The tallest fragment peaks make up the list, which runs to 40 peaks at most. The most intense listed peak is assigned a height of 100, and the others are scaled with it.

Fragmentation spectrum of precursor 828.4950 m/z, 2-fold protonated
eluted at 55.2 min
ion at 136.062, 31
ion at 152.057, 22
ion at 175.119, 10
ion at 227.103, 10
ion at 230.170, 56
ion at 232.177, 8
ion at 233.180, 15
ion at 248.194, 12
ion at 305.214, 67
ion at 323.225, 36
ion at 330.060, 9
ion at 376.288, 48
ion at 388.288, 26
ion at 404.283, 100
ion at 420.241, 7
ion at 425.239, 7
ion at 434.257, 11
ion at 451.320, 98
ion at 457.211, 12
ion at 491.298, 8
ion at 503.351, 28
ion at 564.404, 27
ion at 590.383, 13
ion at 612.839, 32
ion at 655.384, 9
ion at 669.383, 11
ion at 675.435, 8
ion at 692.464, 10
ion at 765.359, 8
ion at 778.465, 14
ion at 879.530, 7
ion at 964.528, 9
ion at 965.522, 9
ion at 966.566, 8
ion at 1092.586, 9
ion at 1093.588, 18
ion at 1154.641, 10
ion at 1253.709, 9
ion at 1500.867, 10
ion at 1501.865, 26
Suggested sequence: [TMTpro]-VVSTSGEQLK[TMTpro], probability 0.99
Mods: a TMTpro tag on the N-terminus and a TMTpro tag on K10 | Chemical formula: C60[13C]14H128N14[15N]4O23 | Calculated mass: 1654.9751 Da | Mass error: +0.2 ppm | Intensity explained: 50% | Bonds covered: 7 of 9 | Source protein: DNA-binding protein Ikaros (Ikzf1, Q03267) | Residues: 446-455 | Organism: Mus musculus
Peak assignments:
404.283 b1
451.320 y1
305.214 tag ion
376.288 a1
503.351 b2
564.404 y2
778.465 b5
590.383 b3
692.464 y3
1092.586 b8
964.528 b7
675.435 y3-NH3

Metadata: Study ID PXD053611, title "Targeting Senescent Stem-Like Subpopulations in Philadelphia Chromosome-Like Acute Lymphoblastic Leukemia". The sample material stems from Mus musculus. Conditions of this sample: run type: fraction series; material: leukemia cells from xenograft; health: CRLF2-rearranged Ph-like B-cell acute lymphoblastic leukemia; treatment: ruxolitinib in vivo; extract: TiO2 phosphopeptide enrichment; mixed channels: ruxolitinib 0, 3, 7, 28, 56 days in two xenograft models; fraction: 19. Cleavage enzyme: trypsin. Fragmentation was carried out by HCD, with Q Exactive HF as the instrument.